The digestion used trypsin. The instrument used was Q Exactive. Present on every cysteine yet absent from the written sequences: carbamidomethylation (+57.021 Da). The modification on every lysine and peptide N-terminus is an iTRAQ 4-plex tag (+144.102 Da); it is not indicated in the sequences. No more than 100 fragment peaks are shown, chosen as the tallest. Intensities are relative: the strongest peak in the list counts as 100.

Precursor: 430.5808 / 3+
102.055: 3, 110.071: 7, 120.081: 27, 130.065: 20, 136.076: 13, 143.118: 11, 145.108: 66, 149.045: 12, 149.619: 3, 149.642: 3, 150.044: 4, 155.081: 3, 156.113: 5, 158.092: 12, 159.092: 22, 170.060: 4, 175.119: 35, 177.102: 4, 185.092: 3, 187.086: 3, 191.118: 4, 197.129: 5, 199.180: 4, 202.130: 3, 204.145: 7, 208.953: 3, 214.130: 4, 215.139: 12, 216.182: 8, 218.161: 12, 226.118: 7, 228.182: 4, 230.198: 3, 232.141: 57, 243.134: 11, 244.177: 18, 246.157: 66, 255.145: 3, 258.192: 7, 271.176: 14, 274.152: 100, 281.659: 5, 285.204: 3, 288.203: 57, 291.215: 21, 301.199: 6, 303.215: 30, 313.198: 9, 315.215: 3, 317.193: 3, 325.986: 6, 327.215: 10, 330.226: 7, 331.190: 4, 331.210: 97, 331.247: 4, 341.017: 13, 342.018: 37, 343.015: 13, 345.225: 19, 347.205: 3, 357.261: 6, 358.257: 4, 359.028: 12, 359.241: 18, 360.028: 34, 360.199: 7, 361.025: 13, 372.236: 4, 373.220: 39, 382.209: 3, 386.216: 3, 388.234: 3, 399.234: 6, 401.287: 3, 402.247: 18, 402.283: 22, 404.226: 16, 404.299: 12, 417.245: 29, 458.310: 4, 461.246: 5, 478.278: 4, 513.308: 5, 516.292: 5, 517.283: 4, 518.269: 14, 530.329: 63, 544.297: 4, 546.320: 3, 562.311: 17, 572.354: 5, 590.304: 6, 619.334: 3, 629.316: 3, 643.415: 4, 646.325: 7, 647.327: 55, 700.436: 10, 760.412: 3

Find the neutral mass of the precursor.
The expression (m/z − 1.00728) × 3 evaluates to 1288.721 Da.

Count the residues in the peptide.
Number of residues: 10.

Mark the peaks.
y1 +R 175.12, y2 +I 288.20, y3 +E 417.25, y4 +L 530.33, y5 +I 643.42, y6 +G 700.44, b1 +T 246.16, b2 +T 347.21, b3 +G 404.23, b4 +W 590.30, b5 +G 647.33, b6 +I 760.41, y1-NH3 158.09, y2-NH3 271.18, y3-H2O 399.23, y4-NH3 513.31, b3-H2O 386.22, b5-H2O 629.32, a1 218.16, a4 562.31, a5 619.33, imm. E 102.06, imm. W 159.09, intact tag 145.11

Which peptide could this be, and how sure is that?
TTGWGILEIR
Conf.: near certain, 99%

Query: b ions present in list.
b1, b2, b3, b4, b5 and b6.

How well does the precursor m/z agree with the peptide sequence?
The expected m/z is 430.5827, making the error -4.3 ppm.

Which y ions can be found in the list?
y1, y2, y3, y4, y5 and y6.

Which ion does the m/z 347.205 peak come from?
It is b2 at m/z 347.205: the first 2 residues (TT), charge 1+.